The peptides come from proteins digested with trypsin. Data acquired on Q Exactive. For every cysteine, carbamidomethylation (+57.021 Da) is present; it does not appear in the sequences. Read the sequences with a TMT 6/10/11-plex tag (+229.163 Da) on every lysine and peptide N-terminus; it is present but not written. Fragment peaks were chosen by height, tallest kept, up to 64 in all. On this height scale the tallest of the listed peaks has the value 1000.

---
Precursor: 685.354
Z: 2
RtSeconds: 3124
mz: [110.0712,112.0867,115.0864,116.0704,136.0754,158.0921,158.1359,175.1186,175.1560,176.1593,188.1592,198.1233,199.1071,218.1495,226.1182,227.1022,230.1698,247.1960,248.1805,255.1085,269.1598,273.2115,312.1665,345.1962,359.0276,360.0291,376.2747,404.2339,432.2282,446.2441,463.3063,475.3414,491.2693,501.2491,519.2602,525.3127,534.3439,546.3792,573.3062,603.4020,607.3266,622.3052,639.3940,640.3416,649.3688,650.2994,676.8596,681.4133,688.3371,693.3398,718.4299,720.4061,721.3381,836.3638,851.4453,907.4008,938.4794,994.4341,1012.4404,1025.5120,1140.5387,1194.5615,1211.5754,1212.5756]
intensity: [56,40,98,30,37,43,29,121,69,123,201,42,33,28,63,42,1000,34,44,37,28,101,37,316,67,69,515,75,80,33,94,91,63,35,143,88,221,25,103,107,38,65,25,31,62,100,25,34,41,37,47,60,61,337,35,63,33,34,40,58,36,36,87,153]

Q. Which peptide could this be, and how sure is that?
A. DSSMADASK (confidence 99%)

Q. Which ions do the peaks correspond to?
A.
ion	m/z
y1	376.2747
y2	463.3063
y3	534.3439
y4	649.3688
y5	720.4061
y6	851.4453
y7	938.4794
y8	1025.5120
b1	345.1962
b2	432.2282
b3	519.2602
b4	650.2994
b5	721.3381
b6	836.3638
b7	907.4008
b8	994.4341
b3-H2O	501.2491
a2	404.2339
a3	491.2693
a4	622.3052
a5	693.3398
tag ion	230.1698

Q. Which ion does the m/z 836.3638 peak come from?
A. The ion b6 gives the peak at m/z 836.3638; it corresponds to the first 6 residues (DSSMAD), charge 1+.

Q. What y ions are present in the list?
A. y1, y2, y3, y4, y5, y6, y7 and y8.

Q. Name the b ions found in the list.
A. b1, b2, b3, b4, b5, b6, b7 and b8.